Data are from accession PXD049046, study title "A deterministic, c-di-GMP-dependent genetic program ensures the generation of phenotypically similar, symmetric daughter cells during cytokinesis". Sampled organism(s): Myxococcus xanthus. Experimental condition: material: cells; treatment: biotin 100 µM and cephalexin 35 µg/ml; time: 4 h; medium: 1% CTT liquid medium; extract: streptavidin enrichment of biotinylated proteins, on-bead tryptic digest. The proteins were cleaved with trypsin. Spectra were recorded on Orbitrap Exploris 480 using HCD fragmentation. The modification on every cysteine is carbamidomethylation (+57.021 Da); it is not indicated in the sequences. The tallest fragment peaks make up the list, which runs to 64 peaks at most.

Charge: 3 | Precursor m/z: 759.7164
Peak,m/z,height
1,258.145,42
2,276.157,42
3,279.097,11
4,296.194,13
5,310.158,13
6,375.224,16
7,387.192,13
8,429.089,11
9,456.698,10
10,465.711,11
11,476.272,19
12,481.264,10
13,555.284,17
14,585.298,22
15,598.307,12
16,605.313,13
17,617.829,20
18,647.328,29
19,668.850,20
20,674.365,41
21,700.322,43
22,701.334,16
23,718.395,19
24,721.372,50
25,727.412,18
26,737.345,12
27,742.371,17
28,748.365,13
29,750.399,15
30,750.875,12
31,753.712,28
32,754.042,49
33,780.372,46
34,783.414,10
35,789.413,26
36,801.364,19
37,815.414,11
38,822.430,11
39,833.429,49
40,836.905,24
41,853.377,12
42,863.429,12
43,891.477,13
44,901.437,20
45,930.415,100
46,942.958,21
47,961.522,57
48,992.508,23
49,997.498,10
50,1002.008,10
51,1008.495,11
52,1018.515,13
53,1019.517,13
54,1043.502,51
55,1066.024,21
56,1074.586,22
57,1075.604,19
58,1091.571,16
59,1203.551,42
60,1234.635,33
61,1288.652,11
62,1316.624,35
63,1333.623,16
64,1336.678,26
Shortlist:
- DRDVVDTELCLKDLETVEK, almost certain
Modifications: only the fixed ones
Monoisotopic mass: 2276.1206 Da
Error: +3.0 ppm
Share of listed intensity explained: 68%
Cleavages seen: 15 of 18
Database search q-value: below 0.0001
Protein: Ribosome-binding ATPase YchF (ychF, A0A7Y4IQV7)
Protein positions: 124-142
Measured neutral mass: 2276.127 Da
Order not fixed by the main ion series: R2-V5
Explained peaks:
b8	930.415
y8	961.522
b9	1043.502
y18(3+)	721.372
y7	833.429
prec-NH3(3+)	754.042
b13(2+)	780.372
b6	700.322
b10	1203.551
y2	276.157
y2-H2O	258.145
y11(2+)	674.365
b11	1316.624
y10	1234.635
prec-H2O(3+)	753.712
y13(2+)	789.413
b14(2+)	836.905
y9	1074.586
b5	585.298
b16-H2O(2+)	942.958
b18(2+)	1066.024
y10(2+)	617.829
b15(2+)	901.437
y4	476.272
b7	801.364
y6	718.395
y3	375.224
y5	605.313
y7-H2O	815.414
b8(2+)	465.711
y8(2+)	481.264
b8-H2O(2+)	456.698